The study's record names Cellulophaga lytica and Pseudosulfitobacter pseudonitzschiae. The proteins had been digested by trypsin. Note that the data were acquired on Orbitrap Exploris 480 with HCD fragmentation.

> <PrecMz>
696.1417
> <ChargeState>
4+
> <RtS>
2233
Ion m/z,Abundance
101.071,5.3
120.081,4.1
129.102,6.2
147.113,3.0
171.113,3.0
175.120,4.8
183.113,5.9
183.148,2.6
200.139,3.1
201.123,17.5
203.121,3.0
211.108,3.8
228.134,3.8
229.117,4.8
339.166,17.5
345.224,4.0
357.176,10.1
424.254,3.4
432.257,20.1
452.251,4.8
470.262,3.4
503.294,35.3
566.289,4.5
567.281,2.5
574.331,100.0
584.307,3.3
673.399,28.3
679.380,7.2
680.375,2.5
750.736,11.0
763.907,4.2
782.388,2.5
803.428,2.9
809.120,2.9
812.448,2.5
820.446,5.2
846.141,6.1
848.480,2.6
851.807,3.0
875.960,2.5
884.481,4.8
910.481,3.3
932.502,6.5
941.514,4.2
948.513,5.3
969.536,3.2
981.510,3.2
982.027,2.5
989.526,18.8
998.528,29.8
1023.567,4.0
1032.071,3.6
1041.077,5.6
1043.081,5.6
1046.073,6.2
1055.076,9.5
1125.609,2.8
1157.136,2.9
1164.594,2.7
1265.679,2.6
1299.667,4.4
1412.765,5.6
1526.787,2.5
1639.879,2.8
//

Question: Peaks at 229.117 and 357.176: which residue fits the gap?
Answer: The gap is 128.059, which matches glutamine (Q), residue mass 128.059.

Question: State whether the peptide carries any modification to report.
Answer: Nope.

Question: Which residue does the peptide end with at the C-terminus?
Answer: It is arginine (R).

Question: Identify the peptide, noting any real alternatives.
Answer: EVQINIFEIKRPEVDANLVAASVAR (very strong)

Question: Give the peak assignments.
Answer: 574.331 [y6]; 503.294 [y5]; 998.528 [b17++]; 673.399 [y7]; 432.257 [y4]; 989.526 [b17-H2O++]; 201.123 [a2]; 339.166 [b3-H2O]; 357.176 [b3]; 1055.076 [b18++]; 679.380 [b6-H2O]; 932.502 [b16-H2O++]; 1046.073 [b18-H2O++]; 846.141 [b23+++]; 1043.081 [y19++]; 101.071 [imm. Q]; 452.251 [b4-H2O]; 175.120 [y1]; 229.117 [b2]; 566.289 [b5-H2O]; 941.514 [b16++]; 120.081 [imm. F]; 345.224 [y3]; 228.134 [internal VQ]; 211.108 [b2-H2O]; 470.262 [b4]; 584.307 [b5]; 969.536 [y18++]; 200.139 [internal VQ-CO]; 851.807 [y23+++]; 171.113 [internal VA]; 809.120 [y22+++]; 848.480 [b14++]; 567.281 [b5-NH3]; 680.375 [b6-NH3]

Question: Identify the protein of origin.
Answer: Small ribosomal subunit protein uS3 (rpsC, F0REZ8, Cellulophaga lytica), residues 97 to 121.